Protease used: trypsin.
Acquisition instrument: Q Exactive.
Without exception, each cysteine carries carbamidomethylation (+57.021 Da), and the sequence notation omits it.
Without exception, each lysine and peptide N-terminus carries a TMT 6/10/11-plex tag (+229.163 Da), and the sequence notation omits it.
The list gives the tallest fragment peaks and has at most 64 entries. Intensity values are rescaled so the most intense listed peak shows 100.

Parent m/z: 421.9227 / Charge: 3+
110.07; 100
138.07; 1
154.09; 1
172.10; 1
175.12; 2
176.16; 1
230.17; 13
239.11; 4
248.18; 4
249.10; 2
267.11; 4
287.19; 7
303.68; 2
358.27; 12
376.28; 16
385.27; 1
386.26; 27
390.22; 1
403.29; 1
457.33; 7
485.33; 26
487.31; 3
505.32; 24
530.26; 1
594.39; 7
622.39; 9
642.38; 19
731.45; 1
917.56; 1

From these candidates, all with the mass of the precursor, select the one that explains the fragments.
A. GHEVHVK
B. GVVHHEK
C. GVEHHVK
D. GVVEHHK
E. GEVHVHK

Option B, GVVHHEK.

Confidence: 99%
Interpreted peaks: immonium H 110.07 | cleaved tag 230.17 | internal-HE-CO 239.11 | internal-HE-H2O 249.10 | internal-HE 267.11 | b1 287.19 | a2 358.27 | y1 376.28 | b2 386.26 | y4²⁺ 390.22 | a3 457.33 | b3 485.33 | y2-H2O 487.31 | y2 505.32 | a4 594.39 | b4 622.39 | y3 642.38